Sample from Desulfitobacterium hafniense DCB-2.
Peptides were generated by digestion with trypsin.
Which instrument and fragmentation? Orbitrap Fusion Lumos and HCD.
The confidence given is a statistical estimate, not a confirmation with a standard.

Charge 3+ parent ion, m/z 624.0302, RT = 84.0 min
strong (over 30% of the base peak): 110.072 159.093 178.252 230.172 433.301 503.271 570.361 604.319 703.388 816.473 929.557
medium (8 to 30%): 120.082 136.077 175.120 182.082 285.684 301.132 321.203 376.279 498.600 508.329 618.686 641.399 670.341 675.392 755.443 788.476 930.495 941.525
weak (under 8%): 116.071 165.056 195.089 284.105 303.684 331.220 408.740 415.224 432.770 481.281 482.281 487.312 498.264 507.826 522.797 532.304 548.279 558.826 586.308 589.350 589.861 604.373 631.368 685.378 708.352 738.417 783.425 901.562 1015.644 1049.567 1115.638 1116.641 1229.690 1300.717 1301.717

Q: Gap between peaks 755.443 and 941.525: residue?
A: Subtraction gives 186.082, which matches the residue mass of tryptophan (W) (186.079).

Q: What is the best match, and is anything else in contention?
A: (+229.16)-TGDTVLIWNAHGK(+229.16)
Confidence: 99%

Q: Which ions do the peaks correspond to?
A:
110.07 → immonium H
159.09 → immonium W
195.09 → internal HG
230.17 → whole tag
285.68 → y3²⁺
301.13 → internal WN
321.20 → y4²⁺
331.22 → b1
376.28 → y1
433.30 → y2
503.27 → b3
570.36 → y3
586.31 → b4-H2O
604.32 → b4
641.40 → y4
675.39 → a5
685.38 → b5-H2O
703.39 → b5
738.42 → y5-NH3
755.44 → y5
788.48 → a6
816.47 → b6
901.56 → a7
929.56 → b7
941.53 → y6
1115.64 → b8
1116.64 → b8 M+1
1229.69 → b9
1300.72 → b10

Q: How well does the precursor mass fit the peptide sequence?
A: The m/z calculates to 624.0244, so the error is +9.3 ppm.

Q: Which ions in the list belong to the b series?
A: b1, b3, b4, b5, b6, b7, b8, b9 and b10.

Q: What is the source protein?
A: Molybdopterin oxidoreductase (Dhaf_4690, B8FXT6), residues 768 to 780.